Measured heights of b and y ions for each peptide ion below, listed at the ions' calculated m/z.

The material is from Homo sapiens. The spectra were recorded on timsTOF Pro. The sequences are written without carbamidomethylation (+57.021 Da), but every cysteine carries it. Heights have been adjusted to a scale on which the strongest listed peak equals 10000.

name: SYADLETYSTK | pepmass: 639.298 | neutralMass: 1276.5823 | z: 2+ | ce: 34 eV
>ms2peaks
498.256  10000 = y4
335.193  8525 = y3
251.103  7212 = b2
599.304  7051 = y5
956.457  6558 = y8
437.167  6064 = b4
1027.494  5000 = y9
728.346  3770 = y6
841.430  901 = y7

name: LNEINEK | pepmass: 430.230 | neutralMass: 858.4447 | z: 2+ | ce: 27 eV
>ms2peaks
746.368  10000 = y6
632.325  8672 = y5
390.198  6733 = y3
357.177  4075 = b3
503.282  3682 = y4
276.155  3552 = y2
228.134  1525 = b2
713.346  1089 = b6

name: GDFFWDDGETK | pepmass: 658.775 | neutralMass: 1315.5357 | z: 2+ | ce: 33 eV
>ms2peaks
664.278  10000 = y6
850.358  8804 = y7
549.251  3806 = y5
248.160  2905 = y2
997.426  2610 = y8
434.225  2390 = y4
320.124  1729 = b3
377.203  1599 = y3
653.272  1471 = b5
1144.495  1378 = y9
467.193  423 = b4

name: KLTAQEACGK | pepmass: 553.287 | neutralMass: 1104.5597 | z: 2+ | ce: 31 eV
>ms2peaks
864.388  10000 = y8
564.245  8398 = y5
977.472  7402 = y9
902.440  6899 = b8
763.340  6802 = y7
742.409  3000 = b7
692.303  1899 = y6

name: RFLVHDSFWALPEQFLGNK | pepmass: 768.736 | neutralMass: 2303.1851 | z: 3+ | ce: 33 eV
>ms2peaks
466.745  10000 = y8++
578.330  8530 = y5
523.287  8472 = y9++
835.431  7764 = y7
501.761  7002 = b8++
594.801  6646 = b9++
735.388  6470 = b12++
932.484  6294 = y8
630.320  6001 = b10++
428.227  5767 = b7++
686.862  5293 = b11++
937.473  5059 = b15++
516.329  5000 = b4
1002.516  4883 = b8
431.261  4058 = y4
855.447  3882 = b7
706.388  3472 = y6
1045.568  2588 = y9
1449.753  1941 = y12
384.711  1647 = b6++
1116.605  1647 = y10

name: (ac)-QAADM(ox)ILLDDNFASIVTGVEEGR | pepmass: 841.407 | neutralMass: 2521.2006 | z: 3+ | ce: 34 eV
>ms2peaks
490.226  10000 = y4
914.465  9275 = b8
846.432  8962 = y8
747.365  8648 = y14++
646.315  8126 = y6
747.363  6462 = y7
589.294  6148 = y5
1117.585  5000 = y11
1046.548  4898 = y10
959.516  4272 = y9

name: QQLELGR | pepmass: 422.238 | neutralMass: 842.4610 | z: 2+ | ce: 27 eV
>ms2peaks
474.267  10000 = y4
715.410  6904 = y6
587.351  6396 = y5
345.224  6191 = y3
669.357  4873 = b6
370.208  4417 = b3
499.251  2030 = b4
232.140  1523 = y2

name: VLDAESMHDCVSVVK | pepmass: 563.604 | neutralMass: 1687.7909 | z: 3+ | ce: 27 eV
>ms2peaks
795.369  10000 = y14++
645.794  5586 = y11++
1290.582  4839 = y11
432.282  4663 = y4
537.757  4626 = y9++
738.827  4556 = y13++
581.273  4448 = y10++
806.408  3987 = y7
345.250  3523 = y3
681.313  3096 = y12++
943.467  2883 = y8
1074.507  2598 = y9
998.425  2563 = b9
1344.556  1317 = b12
691.381  712 = y6
1161.539  392 = y10

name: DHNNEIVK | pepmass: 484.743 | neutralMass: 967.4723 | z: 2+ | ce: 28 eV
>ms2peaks
253.093  10000 = b2
723.306  8784 = b6
602.351  6689 = y5
610.222  6553 = b5
716.394  5068 = y6
822.374  2500 = b7